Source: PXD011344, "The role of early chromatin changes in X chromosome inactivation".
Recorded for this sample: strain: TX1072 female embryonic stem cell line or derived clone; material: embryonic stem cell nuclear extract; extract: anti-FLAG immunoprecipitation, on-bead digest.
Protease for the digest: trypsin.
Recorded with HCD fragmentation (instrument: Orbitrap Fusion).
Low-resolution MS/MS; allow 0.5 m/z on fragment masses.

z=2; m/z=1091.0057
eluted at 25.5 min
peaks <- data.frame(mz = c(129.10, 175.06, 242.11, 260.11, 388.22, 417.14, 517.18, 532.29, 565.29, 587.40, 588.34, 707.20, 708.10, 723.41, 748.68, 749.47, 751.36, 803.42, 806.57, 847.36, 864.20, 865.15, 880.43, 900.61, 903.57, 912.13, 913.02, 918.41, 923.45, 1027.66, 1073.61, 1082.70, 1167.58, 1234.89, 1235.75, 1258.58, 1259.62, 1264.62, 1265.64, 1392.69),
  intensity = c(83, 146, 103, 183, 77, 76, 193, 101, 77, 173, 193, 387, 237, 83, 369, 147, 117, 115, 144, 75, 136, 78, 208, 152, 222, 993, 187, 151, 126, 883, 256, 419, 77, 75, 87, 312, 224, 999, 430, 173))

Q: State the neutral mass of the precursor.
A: It is 2179.997 Da, since (m/z − 1.00728) × 2 gives that value.

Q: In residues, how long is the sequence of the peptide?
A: 20 residues.

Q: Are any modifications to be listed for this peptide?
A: No, none to report.

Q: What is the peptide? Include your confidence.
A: TSAVPNHSEPDQDTDAVLER
Confidence: high, 99%

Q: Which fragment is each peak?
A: y1 = 175.06; y3 = 417.14; y5 = 587.40; y7 = 803.42; y8 = 918.41; y11 = 1258.58; y14++ = 806.57; y16++ = 912.13; b3 = 260.11; b7 = 707.20; b9 = 923.45; b3-H2O = 242.11; y11 iso1 = 1259.62

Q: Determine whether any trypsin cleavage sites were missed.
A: It has none.

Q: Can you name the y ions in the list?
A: y1, y3, y5, y7, y8, y11, y14 and y16.